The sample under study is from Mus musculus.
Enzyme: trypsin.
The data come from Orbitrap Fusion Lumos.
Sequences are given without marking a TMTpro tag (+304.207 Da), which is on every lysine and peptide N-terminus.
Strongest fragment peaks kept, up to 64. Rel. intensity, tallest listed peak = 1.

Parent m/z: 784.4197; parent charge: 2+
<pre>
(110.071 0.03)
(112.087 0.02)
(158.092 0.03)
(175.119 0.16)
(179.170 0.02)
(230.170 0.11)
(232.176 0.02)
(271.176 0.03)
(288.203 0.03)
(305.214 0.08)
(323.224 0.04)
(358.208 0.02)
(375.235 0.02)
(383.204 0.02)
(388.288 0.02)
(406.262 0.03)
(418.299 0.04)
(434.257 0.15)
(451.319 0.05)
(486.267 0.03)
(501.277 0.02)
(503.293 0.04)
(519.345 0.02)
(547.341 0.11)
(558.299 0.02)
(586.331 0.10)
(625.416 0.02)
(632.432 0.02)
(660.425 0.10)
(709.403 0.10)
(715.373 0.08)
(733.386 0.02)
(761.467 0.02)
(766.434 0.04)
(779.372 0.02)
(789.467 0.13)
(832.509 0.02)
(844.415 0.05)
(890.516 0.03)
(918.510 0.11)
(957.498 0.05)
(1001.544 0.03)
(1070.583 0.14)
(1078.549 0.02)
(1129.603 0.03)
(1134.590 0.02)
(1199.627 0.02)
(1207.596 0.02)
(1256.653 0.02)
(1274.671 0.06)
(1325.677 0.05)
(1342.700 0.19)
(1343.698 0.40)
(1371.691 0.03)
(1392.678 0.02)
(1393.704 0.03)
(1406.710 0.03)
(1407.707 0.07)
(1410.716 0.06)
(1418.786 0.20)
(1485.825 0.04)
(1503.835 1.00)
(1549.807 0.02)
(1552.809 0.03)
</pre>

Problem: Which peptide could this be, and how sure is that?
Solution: ELLEEM(+15.99)QSLR
P(correct): 0.99

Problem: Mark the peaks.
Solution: R-NH3 immonium 112.087 | y1-NH3 158.092 | y1 175.119 | y2-NH3 271.176 | y2 288.203 | tag ion 305.214 | y3-NH3 358.208 | y3 375.235 | a1 406.262 | b1 434.257 | y4-NH3 486.267 | y4 503.293 | a2 519.345 | b2 547.341 | y5-CH4SO 586.331 | a3 632.432 | b3 660.425 | y6-CH4SO 715.373 | a4 761.467 | y6 779.372 | b4 789.467 | y7-CH4SO 844.415 | a5 890.516 | b5 918.510 | y8-CH4SO 957.498 | b6-CH4SO 1001.544 | y9-CH4SO 1070.583 | b7-CH4SO 1129.603 | y9 1134.590